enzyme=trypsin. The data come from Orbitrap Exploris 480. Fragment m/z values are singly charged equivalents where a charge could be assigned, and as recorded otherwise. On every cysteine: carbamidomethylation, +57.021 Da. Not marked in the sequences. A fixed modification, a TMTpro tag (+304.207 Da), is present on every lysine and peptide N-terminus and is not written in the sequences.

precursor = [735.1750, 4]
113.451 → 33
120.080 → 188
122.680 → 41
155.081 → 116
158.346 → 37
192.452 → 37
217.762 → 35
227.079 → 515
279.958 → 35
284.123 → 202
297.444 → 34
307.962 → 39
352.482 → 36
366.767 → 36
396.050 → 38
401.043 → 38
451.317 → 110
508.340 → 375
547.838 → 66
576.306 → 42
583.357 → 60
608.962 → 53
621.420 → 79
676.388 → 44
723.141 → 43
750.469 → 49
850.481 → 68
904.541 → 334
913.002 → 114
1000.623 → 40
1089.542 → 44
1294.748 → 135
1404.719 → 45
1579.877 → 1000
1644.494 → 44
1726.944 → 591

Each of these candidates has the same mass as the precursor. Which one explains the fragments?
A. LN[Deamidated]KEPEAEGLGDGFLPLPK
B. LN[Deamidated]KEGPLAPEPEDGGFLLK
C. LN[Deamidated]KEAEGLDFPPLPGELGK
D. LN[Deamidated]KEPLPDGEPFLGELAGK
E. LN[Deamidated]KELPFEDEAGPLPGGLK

C, namely LN[Deamidated]KEAEGLDFPPLPGELGK. Per candidate, the matched b and y ions number 2 for A, 2 for B, 11 for C, 3 for D and 4 for E.

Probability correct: 95%
Ions assigned:
F immonium	120.08
int(PG)	155.08
int(PGE)	284.12
y1	451.32
y2	508.34
b4^2	547.84
b5^2	583.36
y3	621.42
b7^2	676.39
y4	750.47
y6	904.54
b6	1294.75
b9	1579.88
b10	1726.94